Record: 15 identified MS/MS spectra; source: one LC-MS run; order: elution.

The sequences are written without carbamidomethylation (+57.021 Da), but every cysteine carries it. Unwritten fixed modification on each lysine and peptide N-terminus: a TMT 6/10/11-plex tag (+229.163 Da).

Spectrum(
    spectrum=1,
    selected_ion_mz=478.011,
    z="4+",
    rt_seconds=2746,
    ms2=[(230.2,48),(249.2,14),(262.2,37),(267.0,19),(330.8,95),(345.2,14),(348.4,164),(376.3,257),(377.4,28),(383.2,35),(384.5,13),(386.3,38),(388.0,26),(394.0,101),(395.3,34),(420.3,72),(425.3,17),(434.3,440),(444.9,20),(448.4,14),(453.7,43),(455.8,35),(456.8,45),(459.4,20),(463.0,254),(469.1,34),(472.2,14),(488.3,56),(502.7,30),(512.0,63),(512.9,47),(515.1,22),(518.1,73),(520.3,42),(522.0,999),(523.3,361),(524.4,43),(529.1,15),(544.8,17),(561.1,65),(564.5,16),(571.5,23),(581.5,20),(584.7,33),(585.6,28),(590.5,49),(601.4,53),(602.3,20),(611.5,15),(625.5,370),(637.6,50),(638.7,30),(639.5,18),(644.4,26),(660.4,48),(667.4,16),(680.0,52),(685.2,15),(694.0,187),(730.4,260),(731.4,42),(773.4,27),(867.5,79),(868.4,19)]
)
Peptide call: EELEHPGVEHFK (0.99)
Modifications: only the fixed ones | Bonds covered: 7 of 11 | Protein: PHD finger protein 3 (PHF3, Q92576) | Species: Homo sapiens
Peak labels: 262.2 y2^2; 330.8 y3^2; 348.4 y7^3; 376.3 y1; 377.4 y1 isotope; 394.0 y8^3; 434.3 b5^2; 463.0 b10^3; 488.3 b2; 522.0 y7^2; 523.3 y2; 524.4 y2 isotope; 590.5 y8^2; 601.4 b3; 602.3 b3 isotope; 625.5 b9^2; 660.4 y3; 694.0 b10^2; 730.4 b4; 731.4 b4 isotope; 867.5 b5; 868.4 b5 isotope

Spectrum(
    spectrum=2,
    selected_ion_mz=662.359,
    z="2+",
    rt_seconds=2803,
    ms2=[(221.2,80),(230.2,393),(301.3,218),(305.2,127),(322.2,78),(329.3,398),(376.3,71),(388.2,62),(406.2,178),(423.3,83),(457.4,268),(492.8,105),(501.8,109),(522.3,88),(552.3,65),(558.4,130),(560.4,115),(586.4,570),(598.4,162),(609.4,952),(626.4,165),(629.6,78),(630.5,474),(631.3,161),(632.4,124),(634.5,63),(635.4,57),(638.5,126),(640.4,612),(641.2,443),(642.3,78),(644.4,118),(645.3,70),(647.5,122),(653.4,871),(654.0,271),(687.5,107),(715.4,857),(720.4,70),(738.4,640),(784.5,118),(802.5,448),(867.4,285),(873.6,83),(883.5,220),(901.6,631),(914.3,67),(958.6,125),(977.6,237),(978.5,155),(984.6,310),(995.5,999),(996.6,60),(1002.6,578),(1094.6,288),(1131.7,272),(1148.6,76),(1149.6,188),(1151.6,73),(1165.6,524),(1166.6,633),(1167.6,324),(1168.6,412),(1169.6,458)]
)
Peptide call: VQEESVTFR (0.99)
Modifications: only the fixed ones | Bonds covered: 8 of 8 | Protein: Cell cycle checkpoint protein RAD1 (RAD1, O60671) | Species: Homo sapiens
Peak labels: 301.3 a1; 305.2 y2-NH3 or y5^2; 322.2 y2; 329.3 b1; 406.2 y3-NH3; 423.3 y3; 457.4 b2; 522.3 y4; 558.4 a3; 586.4 b3; 609.4 y5; 653.4 prec-H2O^2; 687.5 a4; 715.4 b4; 720.4 y6-H2O; 738.4 y6; 784.5 b5-H2O; 802.5 b5; 867.4 y7; 873.6 a6; 883.5 b6-H2O; 901.6 b6; 977.6 y8-H2O; 984.6 b7-H2O; 995.5 y8; 996.6 y8 isotope; 1002.6 b7; 1131.7 b8-H2O; 1149.6 b8

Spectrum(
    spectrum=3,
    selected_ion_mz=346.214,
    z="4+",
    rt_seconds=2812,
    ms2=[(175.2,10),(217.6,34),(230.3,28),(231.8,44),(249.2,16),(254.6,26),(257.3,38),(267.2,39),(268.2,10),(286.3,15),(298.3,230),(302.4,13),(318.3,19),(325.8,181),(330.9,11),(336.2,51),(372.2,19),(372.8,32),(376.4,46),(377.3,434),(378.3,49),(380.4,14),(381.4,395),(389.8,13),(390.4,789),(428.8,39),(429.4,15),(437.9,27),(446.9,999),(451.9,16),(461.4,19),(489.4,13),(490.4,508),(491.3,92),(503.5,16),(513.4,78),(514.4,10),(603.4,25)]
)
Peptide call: FLLEHHK (0.99)
Modifications: only the fixed ones | Bonds covered: 6 of 6 | Protein: DCN1-like protein 1 (DCUN1D1, Q96GG9) | Species: Homo sapiens
Peak labels: 257.3 y2^2; 298.3 y5^3; 325.8 y3^2; 376.4 y1; 377.3 b1; 378.3 b1 isotope; 381.4 y4-H2O^2; 390.4 y4^2; 437.9 y5-H2O^2; 446.9 y5^2; 490.4 b2; 491.3 b2 isotope; 513.4 y2; 514.4 y2 isotope; 603.4 b3

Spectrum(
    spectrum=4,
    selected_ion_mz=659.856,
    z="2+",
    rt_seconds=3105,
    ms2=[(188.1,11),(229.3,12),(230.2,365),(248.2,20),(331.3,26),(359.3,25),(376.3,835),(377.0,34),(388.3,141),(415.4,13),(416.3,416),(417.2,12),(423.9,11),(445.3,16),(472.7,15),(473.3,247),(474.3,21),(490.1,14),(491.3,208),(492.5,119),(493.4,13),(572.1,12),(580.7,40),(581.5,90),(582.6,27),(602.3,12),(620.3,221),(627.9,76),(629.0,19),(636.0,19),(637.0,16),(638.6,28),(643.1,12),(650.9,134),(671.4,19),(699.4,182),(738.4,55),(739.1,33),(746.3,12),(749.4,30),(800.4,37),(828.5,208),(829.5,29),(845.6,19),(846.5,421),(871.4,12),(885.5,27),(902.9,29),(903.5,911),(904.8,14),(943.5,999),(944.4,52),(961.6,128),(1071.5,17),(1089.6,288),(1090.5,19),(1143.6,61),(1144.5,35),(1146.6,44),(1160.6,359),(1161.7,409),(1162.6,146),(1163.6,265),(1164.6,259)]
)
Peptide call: WGPEEDK (0.99)
Modifications: only the fixed ones | Bonds covered: 6 of 6 | Protein: SURP and G-patch domain-containing protein 1 (SUGP1, Q8IWZ8) | Species: Homo sapiens
Peak labels: 359.3 y1-NH3; 376.3 y1; 388.3 a1; 416.3 b1; 417.2 b1 isotope; 473.3 b2; 491.3 y2; 620.3 y3; 650.9 prec-H2O^2; 699.4 b4; 749.4 y4; 800.4 a5; 828.5 b5 or y5-H2O; 846.5 y5; 885.5 y6-H2O; 903.5 y6; 943.5 b6; 944.4 b6 isotope

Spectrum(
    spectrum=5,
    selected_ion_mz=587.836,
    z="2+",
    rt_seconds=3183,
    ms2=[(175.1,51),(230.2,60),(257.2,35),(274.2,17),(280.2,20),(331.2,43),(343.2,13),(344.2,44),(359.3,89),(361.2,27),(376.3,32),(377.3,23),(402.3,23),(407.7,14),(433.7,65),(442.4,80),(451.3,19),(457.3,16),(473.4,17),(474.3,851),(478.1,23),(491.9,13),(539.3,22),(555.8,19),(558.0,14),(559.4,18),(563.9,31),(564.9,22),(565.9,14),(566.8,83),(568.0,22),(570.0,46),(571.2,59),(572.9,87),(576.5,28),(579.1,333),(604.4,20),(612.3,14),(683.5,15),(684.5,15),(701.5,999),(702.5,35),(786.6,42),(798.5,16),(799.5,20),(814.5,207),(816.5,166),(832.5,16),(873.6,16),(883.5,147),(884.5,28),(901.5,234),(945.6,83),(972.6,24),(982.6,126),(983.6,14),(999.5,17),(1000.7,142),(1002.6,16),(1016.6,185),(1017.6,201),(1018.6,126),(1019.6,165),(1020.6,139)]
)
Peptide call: EDINLSVR (0.99)
Modifications: only the fixed ones | Bonds covered: 5 of 7 | Protein: Pachytene checkpoint protein 2 homolog (TRIP13, Q15645) | Species: Homo sapiens
Peak labels: 175.1 y1; 257.2 y2-NH3; 274.2 y2; 331.2 a1; 344.2 y3-NH3; 359.3 b1; 361.2 y3; 474.3 y4 or b2; 579.1 prec-H2O^2; 701.5 y6; 702.5 y6 isotope; 786.6 a5; 799.5 y7-NH3; 814.5 b5; 816.5 y7; 883.5 b6-H2O; 901.5 b6; 972.6 a7; 982.6 b7-H2O; 1000.7 b7

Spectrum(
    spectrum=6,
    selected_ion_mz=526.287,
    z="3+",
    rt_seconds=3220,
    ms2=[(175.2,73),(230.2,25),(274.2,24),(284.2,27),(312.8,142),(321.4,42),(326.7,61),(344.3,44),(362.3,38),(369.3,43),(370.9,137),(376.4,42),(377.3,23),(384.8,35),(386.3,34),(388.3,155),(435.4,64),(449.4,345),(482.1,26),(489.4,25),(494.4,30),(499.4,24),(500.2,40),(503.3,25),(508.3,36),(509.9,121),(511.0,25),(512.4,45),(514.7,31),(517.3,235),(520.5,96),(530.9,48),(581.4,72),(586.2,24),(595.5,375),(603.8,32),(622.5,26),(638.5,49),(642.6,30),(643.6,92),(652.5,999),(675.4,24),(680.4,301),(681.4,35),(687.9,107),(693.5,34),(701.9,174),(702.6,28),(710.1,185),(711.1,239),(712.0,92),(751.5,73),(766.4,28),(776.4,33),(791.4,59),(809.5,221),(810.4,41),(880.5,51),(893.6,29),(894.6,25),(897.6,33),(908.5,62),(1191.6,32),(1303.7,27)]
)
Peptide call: RPWVEYENVR (0.99)
Modifications: only the fixed ones | Bonds covered: 8 of 9 | Protein: Structural maintenance of chromosomes protein 5 (SMC5, Q8IY18) | Species: Homo sapiens
Peak labels: 175.2 y1; 274.2 y2; 384.8 b4^2; 386.3 b1; 388.3 y3; 449.4 b5^2; 499.4 y4-H2O; 500.2 y4-NH3; 517.3 y4; 520.5 prec-H2O^3; 530.9 b6^2; 595.5 b7^2; 643.6 b8-H2O^2; 652.5 b8^2; 680.4 y5; 681.4 y5 isotope; 701.9 b9^2; 751.5 b4-NH3; 791.4 y6-H2O; 809.5 y6; 810.4 y6 isotope; 880.5 b5-NH3; 897.6 b5; 908.5 y7; 1191.6 y9; 1303.7 b8

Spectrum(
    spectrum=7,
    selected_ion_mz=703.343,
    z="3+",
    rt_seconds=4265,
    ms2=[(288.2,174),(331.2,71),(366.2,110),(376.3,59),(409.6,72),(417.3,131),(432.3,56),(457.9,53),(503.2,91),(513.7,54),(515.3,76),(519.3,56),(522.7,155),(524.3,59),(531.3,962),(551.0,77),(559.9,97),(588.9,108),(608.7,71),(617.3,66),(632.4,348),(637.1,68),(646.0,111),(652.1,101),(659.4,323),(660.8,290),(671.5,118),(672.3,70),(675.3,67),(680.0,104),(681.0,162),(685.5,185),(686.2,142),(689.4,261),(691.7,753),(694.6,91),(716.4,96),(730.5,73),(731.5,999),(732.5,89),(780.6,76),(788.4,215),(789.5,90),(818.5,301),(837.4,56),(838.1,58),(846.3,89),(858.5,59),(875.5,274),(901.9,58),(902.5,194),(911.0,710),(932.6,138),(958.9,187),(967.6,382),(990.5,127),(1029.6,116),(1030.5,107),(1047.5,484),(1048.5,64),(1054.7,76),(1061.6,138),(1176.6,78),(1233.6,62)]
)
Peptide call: AMSLVSNEGDSEQNEIR (0.99)
Modifications: only the fixed ones | Bonds covered: 15 of 16 | Protein: Inositol 1,4,5-trisphosphate-gated calcium channel ITPR2 (ITPR2, Q14571) | Species: Homo sapiens
Peak labels: 288.2 y2; 366.2 b5^2; 417.3 y3; 432.3 b2; 515.3 y9-H2O^2; 519.3 b3; 524.3 y9^2; 531.3 y4; 551.0 b9-H2O^2; 559.9 b9^2; 588.9 y10^2; 617.3 b10^2; 632.4 b4; 646.0 y11^2; 652.1 b11-H2O^2; 659.4 y5; 660.8 b11^2; 689.4 y12^2; 716.4 b12-H2O^2; 731.5 b5; 732.5 b5 isotope; 780.6 b13-H2O^2; 788.4 y6; 818.5 b6; 837.4 b14-H2O^2; 858.5 y7-NH3; 875.5 y7; 901.9 b15-H2O^2; 911.0 b15^2; 932.6 b7; 967.6 b16^2; 990.5 y8; 1047.5 y9; 1048.5 y9 isotope; 1061.6 b8; 1176.6 y10; 1233.6 b10

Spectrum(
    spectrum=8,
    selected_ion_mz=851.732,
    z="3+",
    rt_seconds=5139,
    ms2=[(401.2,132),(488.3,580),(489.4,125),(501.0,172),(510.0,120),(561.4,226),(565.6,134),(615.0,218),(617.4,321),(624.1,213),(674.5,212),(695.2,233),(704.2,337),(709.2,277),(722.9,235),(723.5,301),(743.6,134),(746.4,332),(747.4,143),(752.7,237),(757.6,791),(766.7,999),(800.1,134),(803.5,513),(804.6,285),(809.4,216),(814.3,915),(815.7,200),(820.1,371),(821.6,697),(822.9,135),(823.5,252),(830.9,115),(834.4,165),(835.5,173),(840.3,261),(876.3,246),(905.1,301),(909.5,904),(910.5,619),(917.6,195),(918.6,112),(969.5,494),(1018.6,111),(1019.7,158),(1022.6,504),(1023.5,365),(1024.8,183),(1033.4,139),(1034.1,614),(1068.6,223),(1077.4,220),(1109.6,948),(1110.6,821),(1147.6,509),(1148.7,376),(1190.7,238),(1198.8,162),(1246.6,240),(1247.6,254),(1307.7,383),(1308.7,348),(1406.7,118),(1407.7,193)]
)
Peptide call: SLMLENTECHSIYEESPER (0.99)
Modifications: only the fixed ones | Bonds covered: 14 of 18 | Protein: WD repeat-containing protein 47 (WDR47, O94967) | Species: Homo sapiens
Peak labels: 401.2 y3; 488.3 y4; 489.4 y4 isotope; 510.0 b7^2; 561.4 b3; 615.0 y10-H2O^2; 617.4 y5; 624.1 y10^2; 674.5 b4; 704.2 y11^2; 722.9 b10^2; 746.4 y6; 747.4 y6 isotope; 766.7 b11^2; 803.5 b5; 804.6 b5 isotope; 876.3 y14^2; 909.5 y7; 910.5 y7 isotope; 917.6 b6; 918.6 b6 isotope; 969.5 b14^2; 1018.6 b7; 1022.6 y8; 1023.5 y8 isotope; 1033.4 b15^2; 1077.4 b16^2; 1109.6 y9; 1110.6 y9 isotope; 1147.6 b8; 1148.7 b8 isotope; 1246.6 y10; 1307.7 b9; 1308.7 b9 isotope; 1406.7 y11

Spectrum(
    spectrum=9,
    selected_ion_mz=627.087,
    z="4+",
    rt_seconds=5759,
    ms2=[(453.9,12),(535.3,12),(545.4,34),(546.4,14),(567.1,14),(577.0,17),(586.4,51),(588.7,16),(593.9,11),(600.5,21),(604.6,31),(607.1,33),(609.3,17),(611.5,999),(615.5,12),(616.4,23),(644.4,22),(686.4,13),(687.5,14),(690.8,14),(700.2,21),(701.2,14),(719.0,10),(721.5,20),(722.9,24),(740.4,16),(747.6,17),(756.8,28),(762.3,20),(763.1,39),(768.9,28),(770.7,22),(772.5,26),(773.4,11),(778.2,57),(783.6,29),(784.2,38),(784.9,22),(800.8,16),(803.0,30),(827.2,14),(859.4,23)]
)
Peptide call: DSIVQLCTARPERPM[Oxidation]AFLR (0.90)
Modifications: oxidation on M15 | Bonds covered: 3 of 18 | Protein: cAMP-dependent protein kinase type I-alpha regulatory subunit (PRKAR1A, P10644) | Species: Homo sapiens
Peak labels: 545.4 b3; 546.4 b3 isotope; 644.4 b4; 772.5 b5; 773.4 b5 isotope

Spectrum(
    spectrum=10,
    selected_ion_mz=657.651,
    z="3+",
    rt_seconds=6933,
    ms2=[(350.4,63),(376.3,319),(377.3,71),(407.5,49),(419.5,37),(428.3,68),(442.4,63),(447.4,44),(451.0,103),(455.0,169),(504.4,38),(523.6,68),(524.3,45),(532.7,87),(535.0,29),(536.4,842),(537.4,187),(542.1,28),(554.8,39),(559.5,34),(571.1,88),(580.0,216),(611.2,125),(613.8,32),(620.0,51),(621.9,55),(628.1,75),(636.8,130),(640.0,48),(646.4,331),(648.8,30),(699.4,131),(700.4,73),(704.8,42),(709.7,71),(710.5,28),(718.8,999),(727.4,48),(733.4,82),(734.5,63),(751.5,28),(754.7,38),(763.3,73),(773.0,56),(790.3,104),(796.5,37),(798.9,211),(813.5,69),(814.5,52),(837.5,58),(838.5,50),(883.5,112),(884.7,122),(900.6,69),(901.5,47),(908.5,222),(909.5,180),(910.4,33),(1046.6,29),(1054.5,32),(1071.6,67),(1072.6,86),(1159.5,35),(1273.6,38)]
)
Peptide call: AMFEEAYSNYCK (0.99)
Modifications: only the fixed ones | Bonds covered: 6 of 11 | Protein: Atypical kinase COQ8A, mitochondrial (COQ8A, Q8NI60) | Species: Homo sapiens
Peak labels: 376.3 y1; 377.3 y1 isotope; 451.0 y5^2; 455.0 b6^2; 532.7 y6^2; 536.4 y2 or b7^2; 571.1 b8-H2O^2; 580.0 b8^2; 636.8 b9^2; 699.4 y3; 700.4 y3 isotope; 813.5 y4; 837.5 b5; 883.5 y5-NH3; 900.6 y5; 901.5 y5 isotope; 908.5 b6; 1071.6 b7

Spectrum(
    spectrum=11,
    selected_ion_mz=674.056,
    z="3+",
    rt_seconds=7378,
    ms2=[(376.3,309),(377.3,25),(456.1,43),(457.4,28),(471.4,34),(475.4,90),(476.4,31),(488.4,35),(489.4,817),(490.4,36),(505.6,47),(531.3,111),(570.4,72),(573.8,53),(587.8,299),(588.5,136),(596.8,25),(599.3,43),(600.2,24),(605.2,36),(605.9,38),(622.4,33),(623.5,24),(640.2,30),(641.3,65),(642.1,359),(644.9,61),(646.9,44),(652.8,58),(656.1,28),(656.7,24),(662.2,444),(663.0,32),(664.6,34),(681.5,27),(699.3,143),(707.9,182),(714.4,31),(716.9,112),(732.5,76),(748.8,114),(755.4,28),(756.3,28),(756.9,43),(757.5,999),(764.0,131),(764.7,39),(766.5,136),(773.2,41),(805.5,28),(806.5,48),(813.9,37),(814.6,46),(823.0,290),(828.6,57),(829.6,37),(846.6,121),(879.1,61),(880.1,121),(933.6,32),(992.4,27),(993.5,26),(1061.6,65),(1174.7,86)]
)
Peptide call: NLIESM[Oxidation]QINGSVLK (0.99)
Modifications: oxidation on M6 | Bonds covered: 9 of 13 | Protein: Trifunctional purine biosynthetic protein adenosine-3 (GART, P22102) | Species: Homo sapiens
Peak labels: 376.3 y1; 377.3 y1 isotope; 457.4 b2; 489.4 y2; 490.4 y2 isotope; 531.3 b7^2; 587.8 b8^2; 588.5 y3; 644.9 b9^2; 681.5 b4-H2O; 699.3 b4; 707.9 b11-H2O^2; 716.9 b11^2 or y11-H2O^2; 732.5 y5; 757.5 b12-H2O^2; 766.5 b12^2; 823.0 b13^2; 828.6 y6-H2O; 846.6 y6; 933.6 b6; 1061.6 b7; 1174.7 b8

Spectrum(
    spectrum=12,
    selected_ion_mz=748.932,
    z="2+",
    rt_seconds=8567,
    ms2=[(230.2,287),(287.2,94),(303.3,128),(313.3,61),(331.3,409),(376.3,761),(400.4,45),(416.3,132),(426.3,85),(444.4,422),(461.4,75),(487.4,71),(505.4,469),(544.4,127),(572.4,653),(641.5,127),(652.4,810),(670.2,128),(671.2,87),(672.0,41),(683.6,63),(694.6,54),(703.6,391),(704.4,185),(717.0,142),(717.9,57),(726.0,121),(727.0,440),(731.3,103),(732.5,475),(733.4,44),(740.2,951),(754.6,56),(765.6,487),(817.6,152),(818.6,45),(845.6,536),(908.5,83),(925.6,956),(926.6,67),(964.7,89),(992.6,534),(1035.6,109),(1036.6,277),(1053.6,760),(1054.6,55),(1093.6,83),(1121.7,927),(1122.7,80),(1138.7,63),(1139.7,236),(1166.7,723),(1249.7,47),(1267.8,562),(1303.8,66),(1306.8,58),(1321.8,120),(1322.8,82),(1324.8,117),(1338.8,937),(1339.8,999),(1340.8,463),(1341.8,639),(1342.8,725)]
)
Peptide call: TLQCLFEK (0.99)
Modifications: only the fixed ones | Bonds covered: 7 of 7 | Protein: DNA-directed RNA polymerase, mitochondrial (POLRMT, O00411) | Species: Homo sapiens
Peak labels: 303.3 a1; 331.3 b1; 376.3 y1; 416.3 a2; 426.3 b2-H2O; 444.4 b2; 487.4 y2-H2O; 505.4 y2; 544.4 a3; 572.4 b3; 652.4 y3; 732.5 b4; 733.4 b4 isotope; 740.2 prec-H2O^2; 765.6 y4; 817.6 a5; 845.6 b5; 908.5 y5-NH3; 925.6 y5; 926.6 y5 isotope; 964.7 a6; 992.6 b6; 1035.6 y6-H2O; 1036.6 y6-NH3; 1053.6 y6; 1054.6 y6 isotope; 1093.6 a7; 1121.7 b7; 1122.7 b7 isotope; 1166.7 y7

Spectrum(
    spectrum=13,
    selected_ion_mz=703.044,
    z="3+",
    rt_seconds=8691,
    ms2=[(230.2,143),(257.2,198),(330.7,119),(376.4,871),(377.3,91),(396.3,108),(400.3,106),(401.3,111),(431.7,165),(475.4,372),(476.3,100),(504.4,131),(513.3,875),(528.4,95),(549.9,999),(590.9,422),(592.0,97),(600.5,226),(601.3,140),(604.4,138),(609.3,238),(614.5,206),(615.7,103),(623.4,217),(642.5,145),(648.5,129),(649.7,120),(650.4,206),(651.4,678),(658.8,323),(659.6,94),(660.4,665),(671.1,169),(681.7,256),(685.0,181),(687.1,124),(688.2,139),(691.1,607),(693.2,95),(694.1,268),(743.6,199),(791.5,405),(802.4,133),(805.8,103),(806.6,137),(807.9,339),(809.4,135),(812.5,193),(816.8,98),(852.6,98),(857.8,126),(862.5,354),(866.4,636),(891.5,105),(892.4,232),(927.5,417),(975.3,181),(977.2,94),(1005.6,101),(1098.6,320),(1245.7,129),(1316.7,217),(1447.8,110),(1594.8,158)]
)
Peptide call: LGQNGLDNGFAMFHK (0.99)
Modifications: only the fixed ones | Bonds covered: 10 of 14 | Protein: Peroxisomal acyl-coenzyme A oxidase 3 (ACOX3, O15254) | Species: Homo sapiens
Peak labels: 257.2 y2^2; 330.7 y3^2; 376.4 y1; 377.3 y1 isotope; 396.3 y4^2; 400.3 b2; 431.7 y5^2; 513.3 y2; 528.4 b3; 549.9 b9^2; 590.9 y8^2; 614.5 b10-H2O^2; 623.4 b10^2; 642.5 b4 or y3-H2O; 648.5 y9^2; 658.8 b11^2; 660.4 y3; 791.5 y4; 812.5 b6; 862.5 y5; 866.4 b14^2; 927.5 b7; 1098.6 b9; 1245.7 b10; 1316.7 b11; 1447.8 b12; 1594.8 b13

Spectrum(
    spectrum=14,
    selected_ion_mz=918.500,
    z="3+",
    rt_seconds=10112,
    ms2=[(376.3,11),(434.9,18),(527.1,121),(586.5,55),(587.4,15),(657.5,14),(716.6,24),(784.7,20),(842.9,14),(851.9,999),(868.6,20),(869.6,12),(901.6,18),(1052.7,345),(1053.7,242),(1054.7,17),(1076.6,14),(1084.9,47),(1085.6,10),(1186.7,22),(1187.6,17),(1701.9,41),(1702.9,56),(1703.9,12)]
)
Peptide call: TQQSNIWVNMGNVPSPNAPLK (0.90)
Modifications: only the fixed ones | Bonds covered: 8 of 20 | Protein: Ubiquitin carboxyl-terminal hydrolase 32 (USP32, Q8NFA0) | Species: Homo sapiens
Peak labels: 376.3 y1; 527.1 y8^2; 586.5 y3; 657.5 y4; 716.6 b10^2; 851.9 b13^2; 868.6 y6; 869.6 y6 isotope; 901.6 b6; 1052.7 y8; 1053.7 y8 isotope; 1084.9 b18^2; 1186.7 b8; 1187.6 b8 isotope; 1701.9 b13

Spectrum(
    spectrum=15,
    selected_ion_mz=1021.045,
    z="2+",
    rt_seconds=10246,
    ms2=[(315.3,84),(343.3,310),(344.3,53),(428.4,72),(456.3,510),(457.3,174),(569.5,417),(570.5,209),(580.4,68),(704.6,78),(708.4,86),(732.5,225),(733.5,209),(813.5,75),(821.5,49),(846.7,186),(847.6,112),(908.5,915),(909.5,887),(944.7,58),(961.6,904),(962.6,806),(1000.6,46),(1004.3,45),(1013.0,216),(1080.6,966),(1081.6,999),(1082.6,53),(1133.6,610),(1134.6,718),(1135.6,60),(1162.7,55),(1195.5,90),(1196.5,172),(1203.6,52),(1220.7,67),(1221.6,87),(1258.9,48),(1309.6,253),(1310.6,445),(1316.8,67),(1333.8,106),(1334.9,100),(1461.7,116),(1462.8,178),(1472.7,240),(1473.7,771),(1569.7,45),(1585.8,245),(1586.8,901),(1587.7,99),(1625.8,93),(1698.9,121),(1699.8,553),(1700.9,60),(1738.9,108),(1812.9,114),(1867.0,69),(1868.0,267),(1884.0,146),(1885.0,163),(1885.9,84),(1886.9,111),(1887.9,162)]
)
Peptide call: LILYNDGDSLQYIER (0.99)
Modifications: only the fixed ones | Bonds covered: 11 of 14 | Protein: Serine/threonine-protein kinase PLK1 (PLK1, P53350) | Species: Homo sapiens
Peak labels: 315.3 a1; 343.3 b1; 428.4 a2; 456.3 b2; 457.3 b2 isotope; 569.5 b3; 570.5 b3 isotope; 580.4 y4; 704.6 a4; 708.4 y5; 732.5 b4; 821.5 y6; 846.7 b5; 847.6 b5 isotope; 908.5 y7; 944.7 b6-NH3; 961.6 b6; 1000.6 b7-H2O; 1080.6 y9; 1133.6 b8; 1195.5 y10; 1203.6 b9-NH3; 1220.7 b9; 1309.6 y11; 1316.8 b10-NH3; 1333.8 b10; 1334.9 b10 isotope; 1461.7 b11; 1472.7 y12; 1585.8 y13; 1698.9 y14; 1867.0 b14

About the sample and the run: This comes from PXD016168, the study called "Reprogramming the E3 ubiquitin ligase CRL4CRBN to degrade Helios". Biological source: Homo sapiens. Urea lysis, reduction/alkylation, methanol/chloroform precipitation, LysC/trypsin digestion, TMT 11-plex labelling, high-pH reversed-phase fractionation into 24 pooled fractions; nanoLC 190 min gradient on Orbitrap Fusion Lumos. Conditions of this sample: run type: fraction series; strain: Jurkat; material: cells; health: T-cell acute lymphoblastic leukemia cell line; time: 4 hours; tmt channels: vehicle (DMSO) x3, ALV1 1 µM, ALV2 1 µM; fraction: 24. Proteolysis: trypsin. MS instrument: Orbitrap Fusion Lumos | fragmentation: CID. Fragment m/z values are accurate only to about 0.5.